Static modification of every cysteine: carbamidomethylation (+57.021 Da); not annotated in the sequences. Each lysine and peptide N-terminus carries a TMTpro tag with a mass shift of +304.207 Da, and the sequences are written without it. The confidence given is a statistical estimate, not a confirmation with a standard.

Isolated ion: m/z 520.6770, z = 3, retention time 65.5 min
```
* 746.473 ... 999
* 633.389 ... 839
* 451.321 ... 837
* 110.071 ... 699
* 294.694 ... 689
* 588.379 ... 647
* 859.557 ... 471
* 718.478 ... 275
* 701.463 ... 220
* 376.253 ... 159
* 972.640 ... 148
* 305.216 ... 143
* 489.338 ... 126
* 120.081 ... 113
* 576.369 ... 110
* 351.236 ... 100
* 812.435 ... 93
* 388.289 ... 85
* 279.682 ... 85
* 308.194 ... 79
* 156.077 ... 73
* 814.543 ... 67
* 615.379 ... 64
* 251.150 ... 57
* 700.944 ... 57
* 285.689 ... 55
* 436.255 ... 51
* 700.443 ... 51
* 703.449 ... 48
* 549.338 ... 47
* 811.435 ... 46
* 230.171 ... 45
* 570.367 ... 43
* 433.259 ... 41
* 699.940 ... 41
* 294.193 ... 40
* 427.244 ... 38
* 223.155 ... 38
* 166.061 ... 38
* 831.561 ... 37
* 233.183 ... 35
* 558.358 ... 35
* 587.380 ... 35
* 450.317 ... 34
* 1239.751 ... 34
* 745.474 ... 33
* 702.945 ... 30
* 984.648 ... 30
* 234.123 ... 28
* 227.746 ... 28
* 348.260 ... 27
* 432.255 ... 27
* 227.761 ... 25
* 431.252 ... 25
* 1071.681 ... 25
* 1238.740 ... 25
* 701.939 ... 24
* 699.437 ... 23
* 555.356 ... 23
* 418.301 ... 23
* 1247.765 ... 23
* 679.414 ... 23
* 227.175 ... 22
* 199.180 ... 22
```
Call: ALSGLLLHK
Confidence: firm
Close rivals: none
Molecular formula: C60[13C]14H128N14[15N]4O17
Intensity explained: 81%
Species: Homo sapiens
Measured neutral mass: 1559.009 Da
Order taken from the database: none
Explained peaks: 110.071 is immonium H; 199.180 is int(LL-28); 223.155 is int(LH-28); 227.175 is int(LL); 251.150 is int(LH); 294.694 is y2(2+); 305.216 is tag ion; 348.260 is a1; 351.236 is y3(2+); 376.253 is b1; 451.321 is y1; 489.338 is b2; 555.356 is b8(2+); 558.358 is b3-18; 570.367 is y2-18; 576.369 is b3; 588.379 is y2; 615.379 is b4-18; 633.389 is b4; 701.463 is y3; 718.478 is a5; 746.473 is b5; 814.543 is y4; 831.561 is a6; 859.557 is b6; 972.640 is b7; 984.648 is y6; 1071.681 is y7

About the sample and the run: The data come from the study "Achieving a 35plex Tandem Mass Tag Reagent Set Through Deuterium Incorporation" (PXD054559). Sample species: Homo sapiens. Recorded for this sample: material: cells. Protease: trypsin. Dissociation method: HCD.